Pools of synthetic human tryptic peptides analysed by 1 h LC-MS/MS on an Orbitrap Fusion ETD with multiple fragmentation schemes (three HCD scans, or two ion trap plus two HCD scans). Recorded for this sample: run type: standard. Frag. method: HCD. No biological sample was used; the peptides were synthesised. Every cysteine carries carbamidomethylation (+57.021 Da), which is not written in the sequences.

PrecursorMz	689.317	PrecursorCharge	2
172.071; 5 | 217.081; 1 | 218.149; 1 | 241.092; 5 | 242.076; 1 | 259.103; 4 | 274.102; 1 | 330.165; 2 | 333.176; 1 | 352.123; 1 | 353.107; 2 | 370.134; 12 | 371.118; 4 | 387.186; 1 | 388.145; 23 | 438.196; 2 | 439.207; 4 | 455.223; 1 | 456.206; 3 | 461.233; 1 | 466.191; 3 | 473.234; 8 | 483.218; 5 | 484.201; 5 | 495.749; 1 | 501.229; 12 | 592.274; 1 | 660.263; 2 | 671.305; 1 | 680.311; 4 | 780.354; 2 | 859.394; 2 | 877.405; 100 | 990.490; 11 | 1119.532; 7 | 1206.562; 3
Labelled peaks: 218.149: y2 +AK | 333.176: y3 +D | 461.233: y4 +Q | 592.274: y5 +M | 780.354: y7 +ST | 877.405: y8 +P | 439.207: y8(2+) | 990.490: y9 +I | 495.749: y9(2+) | 1119.532: y10 +E | 1206.562: y11 +S | 172.071: b2 +NG | 259.103: b3 +S | 388.145: b4 +E | 501.229: b5 +I | 859.394: y8-H2O | 241.092: b3-H2O | 242.076: b3-NH3 | 370.134: b4-H2O | 371.118: b4-NH3 | 483.218: b5-H2O | 484.201: b5-NH3 | 473.234: a5 | 680.311: precursor-H2O(2+) | 217.081: internal SE | 274.102: internal GSE | 330.165: internal SEI | 387.186: internal GSEI | 660.263: internal PSTMQD
Proposed sequence: NGSEIPSTMQDAK
How sure: near certain
Matched intensity: 94% | Bond coverage: 9 of 12 | Neutral mass: 1376.619 Da